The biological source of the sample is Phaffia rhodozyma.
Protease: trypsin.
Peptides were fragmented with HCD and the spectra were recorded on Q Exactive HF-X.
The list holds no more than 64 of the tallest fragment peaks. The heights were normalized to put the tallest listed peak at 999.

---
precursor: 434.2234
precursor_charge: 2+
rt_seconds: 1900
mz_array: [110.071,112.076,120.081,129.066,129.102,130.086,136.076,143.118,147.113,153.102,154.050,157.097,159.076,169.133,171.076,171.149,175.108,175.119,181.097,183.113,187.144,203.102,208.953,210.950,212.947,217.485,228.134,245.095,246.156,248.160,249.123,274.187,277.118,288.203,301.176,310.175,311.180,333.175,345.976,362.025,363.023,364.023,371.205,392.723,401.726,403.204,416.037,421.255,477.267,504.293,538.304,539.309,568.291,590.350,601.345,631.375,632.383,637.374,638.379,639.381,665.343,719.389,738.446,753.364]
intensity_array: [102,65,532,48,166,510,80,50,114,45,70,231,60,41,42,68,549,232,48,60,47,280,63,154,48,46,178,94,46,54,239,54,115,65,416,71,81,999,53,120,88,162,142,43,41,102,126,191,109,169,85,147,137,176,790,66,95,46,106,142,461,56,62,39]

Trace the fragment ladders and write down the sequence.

The precursor, m/z 434.2234 with charge state 2+, has neutral mass 866.432 Da.

y series read C-terminus first; origin at water plus a proton (19.018):
y1 175.119: +156.101 = R
y2 274.187: +99.068 = V
y3 421.255: +147.068 = F
y4 568.291: +147.036 = M(+15.99)
y5 665.343: +97.052 = P
What is left from the last y ion to MH+: 202.10 = tentatively A + M, or T + T, order unknown

What the steps support is <gap 202.10>PM[Oxidation]FVR; they leave the rest open.

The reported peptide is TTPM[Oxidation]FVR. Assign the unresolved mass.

202.10: TT, 202.095 by calculation
The whole peptide comes to 866.432 Da, against 866.432 measured.

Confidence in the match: firm
What each peak is:
175.119,y1 +R
274.187,y2 +V
421.255,y3 +F
568.291,y4 +M[Oxidation]
665.343,y5 +P
333.175,y5++
203.102,b2 +TT
504.293,y4-CH4SO
601.345,y5-CH4SO
301.176,y5-CH4SO++
175.108,a2
120.081,Imm-F